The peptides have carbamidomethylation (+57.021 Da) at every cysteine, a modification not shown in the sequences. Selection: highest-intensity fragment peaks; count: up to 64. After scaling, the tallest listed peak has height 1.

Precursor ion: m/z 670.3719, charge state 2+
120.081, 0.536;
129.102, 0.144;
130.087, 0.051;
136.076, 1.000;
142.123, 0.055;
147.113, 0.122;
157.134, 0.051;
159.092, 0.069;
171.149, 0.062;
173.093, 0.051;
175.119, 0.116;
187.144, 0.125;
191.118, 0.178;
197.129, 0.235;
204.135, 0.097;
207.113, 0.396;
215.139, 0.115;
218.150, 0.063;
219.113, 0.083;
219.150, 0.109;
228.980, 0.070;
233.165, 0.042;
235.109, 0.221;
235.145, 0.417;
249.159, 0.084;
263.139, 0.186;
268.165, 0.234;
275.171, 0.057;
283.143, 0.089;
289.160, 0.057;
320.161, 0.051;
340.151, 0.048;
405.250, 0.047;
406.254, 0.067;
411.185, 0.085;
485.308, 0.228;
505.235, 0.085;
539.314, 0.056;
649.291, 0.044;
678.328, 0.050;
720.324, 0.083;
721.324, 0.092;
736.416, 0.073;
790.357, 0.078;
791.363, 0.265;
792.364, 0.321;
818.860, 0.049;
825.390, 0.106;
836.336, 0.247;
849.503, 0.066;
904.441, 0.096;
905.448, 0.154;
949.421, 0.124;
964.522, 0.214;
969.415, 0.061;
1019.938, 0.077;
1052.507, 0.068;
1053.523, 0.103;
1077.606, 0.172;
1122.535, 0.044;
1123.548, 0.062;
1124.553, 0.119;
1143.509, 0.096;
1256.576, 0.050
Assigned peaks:
- y1 +K, 147.113
- y2 +G, 204.135
- y3 +A, 275.171
- y5 +PL, 485.308
- y7 +NH, 736.416
- y8 +L, 849.503
- y9 +D, 964.522
- y10 +I, 1077.606
- b2 +VY, 263.139
- y1-H2O, 129.102
- y1-NH3, 130.087
- a2, 235.145
- imm(Y), 136.076
Sequence: VYIDLNHPLAGK
Confidence in the match: high, 99%
Theoretical neutral mass: 1338.7296 Da; Error: -0.3 ppm; Share of listed intensity explained: 33%; Cleavages seen: 8 of 11; Precursor neutral mass: 1338.729 Da

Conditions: Recorded for this sample: organism: Metallosphaera javensis and Candidatus Micrarchaeota ARM-1; material: whole cells; treatment: co-culture with symbiont ARM-1. Cleaved with trypsin. The peptide ions were fragmented by HCD; the mass spectrometer was Orbitrap Exploris 480.